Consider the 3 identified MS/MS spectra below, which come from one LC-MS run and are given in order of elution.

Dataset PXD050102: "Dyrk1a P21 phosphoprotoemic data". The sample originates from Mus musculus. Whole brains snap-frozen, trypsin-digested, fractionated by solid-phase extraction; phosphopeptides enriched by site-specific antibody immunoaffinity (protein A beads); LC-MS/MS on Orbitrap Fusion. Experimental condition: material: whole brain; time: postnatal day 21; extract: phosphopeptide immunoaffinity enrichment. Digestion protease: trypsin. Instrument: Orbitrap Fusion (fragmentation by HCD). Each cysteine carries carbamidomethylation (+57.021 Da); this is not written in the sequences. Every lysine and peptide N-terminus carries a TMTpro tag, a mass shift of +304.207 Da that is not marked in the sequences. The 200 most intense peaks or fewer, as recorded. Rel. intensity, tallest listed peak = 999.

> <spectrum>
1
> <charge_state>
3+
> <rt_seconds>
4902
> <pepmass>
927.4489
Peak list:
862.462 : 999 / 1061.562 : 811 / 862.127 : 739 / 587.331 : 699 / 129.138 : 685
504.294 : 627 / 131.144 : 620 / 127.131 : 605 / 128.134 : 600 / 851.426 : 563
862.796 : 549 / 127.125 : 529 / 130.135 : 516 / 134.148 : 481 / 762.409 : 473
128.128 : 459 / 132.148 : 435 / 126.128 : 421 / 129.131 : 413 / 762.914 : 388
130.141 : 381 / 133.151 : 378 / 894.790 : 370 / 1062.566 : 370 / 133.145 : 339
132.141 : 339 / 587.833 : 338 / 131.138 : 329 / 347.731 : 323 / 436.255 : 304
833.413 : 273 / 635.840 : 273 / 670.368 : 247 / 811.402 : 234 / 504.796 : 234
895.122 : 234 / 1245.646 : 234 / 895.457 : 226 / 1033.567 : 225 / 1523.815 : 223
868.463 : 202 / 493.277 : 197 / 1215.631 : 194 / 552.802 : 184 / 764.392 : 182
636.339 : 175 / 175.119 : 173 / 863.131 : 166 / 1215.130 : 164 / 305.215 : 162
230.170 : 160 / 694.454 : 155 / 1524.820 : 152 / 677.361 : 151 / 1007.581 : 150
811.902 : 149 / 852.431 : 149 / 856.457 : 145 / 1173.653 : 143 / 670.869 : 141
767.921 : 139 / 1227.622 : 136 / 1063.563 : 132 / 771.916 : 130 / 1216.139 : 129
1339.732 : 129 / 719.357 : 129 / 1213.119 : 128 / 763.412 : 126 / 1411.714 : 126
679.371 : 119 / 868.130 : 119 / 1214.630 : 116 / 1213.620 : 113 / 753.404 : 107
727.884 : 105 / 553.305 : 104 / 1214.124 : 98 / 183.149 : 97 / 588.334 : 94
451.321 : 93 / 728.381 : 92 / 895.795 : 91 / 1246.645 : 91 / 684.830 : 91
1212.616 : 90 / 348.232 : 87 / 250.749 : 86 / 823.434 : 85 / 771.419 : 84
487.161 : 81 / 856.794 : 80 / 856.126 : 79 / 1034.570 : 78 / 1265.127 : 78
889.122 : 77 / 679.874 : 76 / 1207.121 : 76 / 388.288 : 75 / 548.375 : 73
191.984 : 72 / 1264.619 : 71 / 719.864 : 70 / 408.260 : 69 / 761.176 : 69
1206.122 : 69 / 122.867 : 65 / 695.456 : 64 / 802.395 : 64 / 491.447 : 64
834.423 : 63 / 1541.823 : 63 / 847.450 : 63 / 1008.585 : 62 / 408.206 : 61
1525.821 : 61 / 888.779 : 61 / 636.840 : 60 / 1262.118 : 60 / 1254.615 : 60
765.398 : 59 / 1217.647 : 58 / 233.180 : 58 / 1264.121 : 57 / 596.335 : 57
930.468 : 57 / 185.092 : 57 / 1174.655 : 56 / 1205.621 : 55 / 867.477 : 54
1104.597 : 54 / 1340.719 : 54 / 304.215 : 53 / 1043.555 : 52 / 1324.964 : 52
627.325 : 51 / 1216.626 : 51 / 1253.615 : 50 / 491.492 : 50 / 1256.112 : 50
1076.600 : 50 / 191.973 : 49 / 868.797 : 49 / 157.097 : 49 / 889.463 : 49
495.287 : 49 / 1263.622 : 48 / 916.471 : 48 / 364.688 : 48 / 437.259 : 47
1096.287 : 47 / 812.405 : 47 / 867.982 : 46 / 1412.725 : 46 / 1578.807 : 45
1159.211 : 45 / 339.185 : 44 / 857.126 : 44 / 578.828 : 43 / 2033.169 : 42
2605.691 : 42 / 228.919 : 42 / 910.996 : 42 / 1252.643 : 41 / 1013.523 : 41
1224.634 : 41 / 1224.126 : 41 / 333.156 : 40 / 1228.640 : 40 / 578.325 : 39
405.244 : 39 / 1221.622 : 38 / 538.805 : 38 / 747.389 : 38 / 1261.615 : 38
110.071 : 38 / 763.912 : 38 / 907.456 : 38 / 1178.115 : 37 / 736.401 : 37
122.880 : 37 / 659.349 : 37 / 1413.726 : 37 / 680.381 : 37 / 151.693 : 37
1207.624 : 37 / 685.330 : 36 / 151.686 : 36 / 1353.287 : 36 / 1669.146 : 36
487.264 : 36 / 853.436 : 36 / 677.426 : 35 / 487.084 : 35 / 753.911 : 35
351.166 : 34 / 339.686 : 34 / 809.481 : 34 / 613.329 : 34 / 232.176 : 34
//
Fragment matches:
reporter ion: 126.128
reporter ion: 127.125
reporter ion: 127.131
reporter ion: 128.128
reporter ion: 128.134
reporter ion: 129.131
reporter ion: 129.138
reporter ion: 130.135
reporter ion: 130.141
reporter ion: 131.138
reporter ion: 131.144
reporter ion: 132.141
reporter ion: 132.148
reporter ion: 133.145
reporter ion: 133.151
reporter ion: 134.148
int. PS-CO: 157.097
y1: 175.119
int. PS: 185.092
y2^2: 304.215
intact tag: 305.215
y3^2: 347.731
y3^2 iso1: 348.232
y4^2: 405.244
a1: 408.260
b1: 436.255
b1 iso1: 437.259
b2: 493.277
y6-H2O^2: 495.287
y6^2: 504.294
y6^2 iso1: 504.796
y7-H3PO4^2: 538.805
y8-H3PO4^2: 587.331
y8-H3PO4^2 iso1: 587.833
y8-H3PO4^2 iso2: 588.334
b4-H2O: 659.349
b4: 677.361
y3-NH3: 677.426
y3: 694.454
y3 iso1: 695.456
y10-H3PO4^2: 719.357
y10-H3PO4^2 iso1: 719.864
a5: 736.401
b5: 764.392
b5 iso1: 765.398
y4: 809.481
y12-H3PO4^2: 811.402
y12-H3PO4^2 iso1: 811.902
y12-H3PO4^2 iso2: 812.405
a6: 823.434
b6-H2O: 833.413
b6-H2O iso1: 834.423
b6: 851.426
b6 iso1: 852.431
b6 iso2: 853.436
parent-H3PO4^3: 894.790
parent-H3PO4^3 iso1: 895.122
parent-H3PO4^3 iso2: 895.457
parent-H3PO4^3 iso3: 895.795
y14-H3PO4^2: 916.471
b7-H2O: 930.468
y6: 1007.581
y6 iso1: 1008.585
a8: 1033.567
a8 iso1: 1034.570
b8-H2O: 1043.555
b8: 1061.562
b8 iso1: 1062.566
b8 iso2: 1063.563
y7-H3PO4: 1076.600
y8-H3PO4: 1173.653
y8-H3PO4 iso1: 1174.655
a10: 1217.647
b10: 1245.646
b10 iso1: 1246.645
y8-H2O: 1253.615
y8-NH3: 1254.615
b12-H3PO4: 1411.714
b12-H3PO4 iso1: 1412.725
b12-H3PO4 iso2: 1413.726
Proposed sequence: MGPSSSPIPSPS[Phospho]PS[Phospho]PTDSKR, 0.95
Protein: Protein kinase C gamma type (Prkcg, P63318)

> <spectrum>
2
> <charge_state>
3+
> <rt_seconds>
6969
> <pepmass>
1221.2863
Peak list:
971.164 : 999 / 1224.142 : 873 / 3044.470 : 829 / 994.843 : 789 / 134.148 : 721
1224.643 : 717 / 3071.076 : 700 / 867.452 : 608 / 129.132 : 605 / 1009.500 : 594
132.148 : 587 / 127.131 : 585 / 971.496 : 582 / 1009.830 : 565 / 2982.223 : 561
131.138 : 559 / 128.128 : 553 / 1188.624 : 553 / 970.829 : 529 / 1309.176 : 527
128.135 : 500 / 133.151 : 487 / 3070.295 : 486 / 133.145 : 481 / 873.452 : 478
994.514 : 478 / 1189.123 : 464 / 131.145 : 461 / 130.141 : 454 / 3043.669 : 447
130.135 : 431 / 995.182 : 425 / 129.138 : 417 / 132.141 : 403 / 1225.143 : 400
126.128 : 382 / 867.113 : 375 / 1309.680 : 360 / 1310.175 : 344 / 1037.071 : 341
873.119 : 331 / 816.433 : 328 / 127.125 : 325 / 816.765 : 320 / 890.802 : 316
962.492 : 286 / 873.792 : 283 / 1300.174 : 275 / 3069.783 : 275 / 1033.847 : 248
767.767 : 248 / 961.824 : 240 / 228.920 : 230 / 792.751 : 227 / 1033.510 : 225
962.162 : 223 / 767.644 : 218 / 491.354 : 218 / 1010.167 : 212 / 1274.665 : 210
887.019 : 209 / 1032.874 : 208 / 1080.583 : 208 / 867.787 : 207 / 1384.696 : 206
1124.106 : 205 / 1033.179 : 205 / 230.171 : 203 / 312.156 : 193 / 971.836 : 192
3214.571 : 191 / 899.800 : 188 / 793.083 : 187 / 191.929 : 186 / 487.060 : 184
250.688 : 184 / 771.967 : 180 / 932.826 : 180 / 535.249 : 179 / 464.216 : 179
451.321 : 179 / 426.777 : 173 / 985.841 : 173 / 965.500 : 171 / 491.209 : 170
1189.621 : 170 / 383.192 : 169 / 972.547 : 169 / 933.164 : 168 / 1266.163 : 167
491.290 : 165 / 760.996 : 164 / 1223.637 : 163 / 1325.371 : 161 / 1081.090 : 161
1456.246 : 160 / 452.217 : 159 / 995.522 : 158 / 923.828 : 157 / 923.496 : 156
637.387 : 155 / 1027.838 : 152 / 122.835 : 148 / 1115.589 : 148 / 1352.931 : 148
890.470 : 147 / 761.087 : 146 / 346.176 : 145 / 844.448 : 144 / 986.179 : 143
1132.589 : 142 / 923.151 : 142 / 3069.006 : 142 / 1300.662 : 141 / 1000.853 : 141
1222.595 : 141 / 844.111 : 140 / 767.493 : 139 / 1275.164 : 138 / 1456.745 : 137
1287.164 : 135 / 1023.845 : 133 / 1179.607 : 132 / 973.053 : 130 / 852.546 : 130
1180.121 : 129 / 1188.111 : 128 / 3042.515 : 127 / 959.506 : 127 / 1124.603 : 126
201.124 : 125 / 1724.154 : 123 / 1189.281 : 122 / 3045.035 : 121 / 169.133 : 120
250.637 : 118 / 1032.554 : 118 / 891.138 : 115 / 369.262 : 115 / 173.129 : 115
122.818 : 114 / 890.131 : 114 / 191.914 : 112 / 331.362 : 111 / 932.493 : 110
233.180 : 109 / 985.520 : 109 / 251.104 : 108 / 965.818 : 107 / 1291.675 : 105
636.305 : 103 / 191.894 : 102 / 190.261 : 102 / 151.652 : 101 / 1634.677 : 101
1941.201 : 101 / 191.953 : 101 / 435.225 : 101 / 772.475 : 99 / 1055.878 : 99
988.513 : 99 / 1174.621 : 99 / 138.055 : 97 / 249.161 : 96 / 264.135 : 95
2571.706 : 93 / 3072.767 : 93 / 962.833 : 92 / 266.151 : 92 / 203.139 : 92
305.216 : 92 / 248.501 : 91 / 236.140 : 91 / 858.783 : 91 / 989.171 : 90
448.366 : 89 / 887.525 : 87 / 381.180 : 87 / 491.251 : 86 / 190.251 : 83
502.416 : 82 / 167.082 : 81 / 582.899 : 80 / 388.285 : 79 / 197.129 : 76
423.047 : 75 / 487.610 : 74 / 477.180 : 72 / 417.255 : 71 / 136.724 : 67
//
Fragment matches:
reporter ion: 126.128
reporter ion: 127.125
reporter ion: 127.131
reporter ion: 128.128
reporter ion: 128.135
reporter ion: 129.132
reporter ion: 129.138
reporter ion: 130.135
reporter ion: 130.141
reporter ion: 131.138
reporter ion: 131.145
reporter ion: 132.141
reporter ion: 132.148
reporter ion: 133.145
reporter ion: 133.151
reporter ion: 134.148
y2: 203.139
intact tag: 305.216
b1^2: 369.262
b2^2: 426.777
y4-H2O: 435.225
b5^2: 771.967
b5^2 iso1: 772.475
b2: 852.546
b7^2: 887.019
b7^2 iso1: 887.525
b9^2: 972.547
b9^2 iso1: 973.053
b10^2: 1037.071
b11^2: 1080.583
b11^2 iso1: 1081.090
b12-NH3^2: 1115.589
b12^2: 1124.106
b12^2 iso1: 1124.603
b13^2: 1188.624
b13^2 iso1: 1189.123
b13^2 iso2: 1189.621
b14^2: 1224.142
b14^2 iso1: 1224.643
b14^2 iso2: 1225.143
b15-NH3^2: 1266.163
b15^2: 1274.665
b15^2 iso1: 1275.164
b16-H3PO4^2: 1309.176
b16-H3PO4^2 iso1: 1309.680
b16-H3PO4^2 iso2: 1310.175
Proposed sequence: KDKEETEGNESSEATS[Phospho]PVNAIYSLA, 0.95
Protein: Neurofascin (Nfasc, Q810U3)

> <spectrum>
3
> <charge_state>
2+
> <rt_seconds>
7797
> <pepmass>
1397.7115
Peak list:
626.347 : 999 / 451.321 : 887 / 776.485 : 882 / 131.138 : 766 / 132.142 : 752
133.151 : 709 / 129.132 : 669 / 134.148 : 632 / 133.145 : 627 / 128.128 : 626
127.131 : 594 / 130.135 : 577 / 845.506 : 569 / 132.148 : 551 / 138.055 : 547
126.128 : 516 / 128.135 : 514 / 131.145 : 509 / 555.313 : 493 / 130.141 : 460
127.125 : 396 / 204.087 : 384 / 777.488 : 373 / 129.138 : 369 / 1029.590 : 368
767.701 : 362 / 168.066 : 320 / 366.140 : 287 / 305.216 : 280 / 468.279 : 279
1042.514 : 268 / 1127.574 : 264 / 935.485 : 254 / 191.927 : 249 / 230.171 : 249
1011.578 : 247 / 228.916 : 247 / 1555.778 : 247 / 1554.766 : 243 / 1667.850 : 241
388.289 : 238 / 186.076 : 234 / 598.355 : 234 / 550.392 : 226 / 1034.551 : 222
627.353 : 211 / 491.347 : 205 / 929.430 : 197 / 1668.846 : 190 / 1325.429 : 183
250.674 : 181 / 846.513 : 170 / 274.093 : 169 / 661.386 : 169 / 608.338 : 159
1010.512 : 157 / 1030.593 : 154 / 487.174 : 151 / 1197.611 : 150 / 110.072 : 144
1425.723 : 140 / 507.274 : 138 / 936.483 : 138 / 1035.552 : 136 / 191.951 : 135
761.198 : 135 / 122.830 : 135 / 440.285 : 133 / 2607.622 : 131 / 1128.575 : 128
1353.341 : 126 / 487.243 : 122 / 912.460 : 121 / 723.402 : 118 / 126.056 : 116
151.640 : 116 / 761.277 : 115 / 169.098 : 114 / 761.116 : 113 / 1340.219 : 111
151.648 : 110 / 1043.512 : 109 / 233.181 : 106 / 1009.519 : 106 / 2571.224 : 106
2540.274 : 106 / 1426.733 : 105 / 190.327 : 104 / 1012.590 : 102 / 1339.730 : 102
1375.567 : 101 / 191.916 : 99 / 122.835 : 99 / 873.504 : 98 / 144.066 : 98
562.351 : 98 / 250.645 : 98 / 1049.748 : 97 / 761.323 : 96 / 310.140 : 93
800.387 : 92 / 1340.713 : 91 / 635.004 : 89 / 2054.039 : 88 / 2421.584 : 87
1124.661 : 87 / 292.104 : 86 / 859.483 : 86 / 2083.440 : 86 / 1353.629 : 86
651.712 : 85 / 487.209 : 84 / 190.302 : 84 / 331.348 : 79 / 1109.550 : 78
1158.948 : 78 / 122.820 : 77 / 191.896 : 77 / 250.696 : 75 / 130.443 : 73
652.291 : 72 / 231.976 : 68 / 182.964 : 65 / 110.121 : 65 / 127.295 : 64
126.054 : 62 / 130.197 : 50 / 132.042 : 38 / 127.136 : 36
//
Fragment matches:
reporter ion: 126.128
reporter ion: 127.125
reporter ion: 127.131
reporter ion: 127.136
reporter ion: 128.128
reporter ion: 128.135
reporter ion: 129.132
reporter ion: 129.138
reporter ion: 130.135
reporter ion: 130.141
reporter ion: 131.138
reporter ion: 131.145
reporter ion: 132.142
reporter ion: 132.148
reporter ion: 133.145
reporter ion: 133.151
reporter ion: 134.148
int. AP: 169.098
intact tag: 305.216
int. PPD: 310.140
a1: 440.285
y1: 451.321
b1: 468.279
y2: 550.392
b2: 555.313
a3: 598.355
b3-H2O: 608.338
b3: 626.347
b3 iso1: 627.353
b4: 723.402
y4: 776.485
y4 iso1: 777.488
y5-H3PO4: 845.506
y5-H3PO4 iso1: 846.513
b6: 935.485
b6 iso1: 936.483
y7-H3PO4: 1029.590
y7-H3PO4 iso1: 1030.593
b7: 1034.551
b7 iso1: 1035.552
y7-H2O: 1109.550
y7: 1127.574
y7 iso1: 1128.575
b8: 1197.611
b10: 1425.723
b10 iso1: 1426.733
b11: 1554.766
b11 iso1: 1555.778
b12: 1667.850
b12 iso1: 1668.846
Proposed sequence: YSAPPDVYLDEIPSS[Phospho]PEVK, 0.98
Protein: Serine/threonine-protein kinase WNK2 (Wnk2, Q3UH66)